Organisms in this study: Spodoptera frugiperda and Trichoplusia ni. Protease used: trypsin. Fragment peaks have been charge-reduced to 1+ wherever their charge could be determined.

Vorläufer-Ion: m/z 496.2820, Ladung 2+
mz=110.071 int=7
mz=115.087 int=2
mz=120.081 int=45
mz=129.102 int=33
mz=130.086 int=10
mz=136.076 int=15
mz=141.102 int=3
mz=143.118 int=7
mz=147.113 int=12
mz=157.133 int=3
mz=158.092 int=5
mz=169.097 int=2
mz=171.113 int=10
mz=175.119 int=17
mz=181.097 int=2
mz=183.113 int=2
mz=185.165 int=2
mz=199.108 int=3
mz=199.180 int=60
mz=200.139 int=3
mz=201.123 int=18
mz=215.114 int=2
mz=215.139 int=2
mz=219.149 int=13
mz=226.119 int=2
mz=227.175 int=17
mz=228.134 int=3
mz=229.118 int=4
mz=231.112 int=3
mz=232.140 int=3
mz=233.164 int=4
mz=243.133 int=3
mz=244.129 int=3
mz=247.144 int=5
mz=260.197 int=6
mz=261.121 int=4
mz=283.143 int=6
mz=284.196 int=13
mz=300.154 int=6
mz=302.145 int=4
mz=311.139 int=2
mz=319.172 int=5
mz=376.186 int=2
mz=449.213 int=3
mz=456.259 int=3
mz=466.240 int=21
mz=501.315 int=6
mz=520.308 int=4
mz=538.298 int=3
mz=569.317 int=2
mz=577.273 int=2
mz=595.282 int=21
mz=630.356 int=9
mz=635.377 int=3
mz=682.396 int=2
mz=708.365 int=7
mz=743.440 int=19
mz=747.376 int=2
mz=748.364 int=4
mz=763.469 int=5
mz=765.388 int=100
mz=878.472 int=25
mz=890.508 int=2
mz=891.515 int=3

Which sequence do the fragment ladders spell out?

The neutral mass calculated from the precursor m/z 496.2820 and charge 2+ is 990.549 Da.

y ladder as read from the C-terminus, with water plus a proton (19.018) as the base:
y1 175.119: +156.101 = R
y2 232.140: +57.021 = G
y3 319.172: +87.032 = S
y4 466.240: +147.068 = F
y5 595.282: +129.042 = E
y6 708.365: +113.083 = L/I
y7 765.388: +57.023 = G
y8 878.472: +113.084 = L/I
Subtract the last y ion from the whole peptide (MH+): 113.08 = L/I

b series (read from the N-terminus; start 1.007, a proton):
b2 227.175: +226.168 = a mass that would fit L/I + L/I
b3 284.196: +57.021 = G

The matching sequence is ILGLEFSGR, which has a calculated mass of 990.550 Da. Caveat: nothing in these steps tells L from I.

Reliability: confident, 99%
Marked peaks:
120.081,Imm-F
143.118,int. LG-CO
158.092,y1-NH3
171.113,int. LG
175.119,y1
199.180,a2
215.114,y2-NH3
215.139,int. LE-CO
227.175,b2
232.140,y2
243.133,int. LE
284.196,b3
300.154,int. GLE
302.145,y3-NH3
319.172,y3
449.213,y4-NH3
466.240,y4
577.273,y5-H2O
595.282,y5
708.365,y6
747.376,y7-H2O
748.364,y7-NH3
765.388,y7
878.472,y8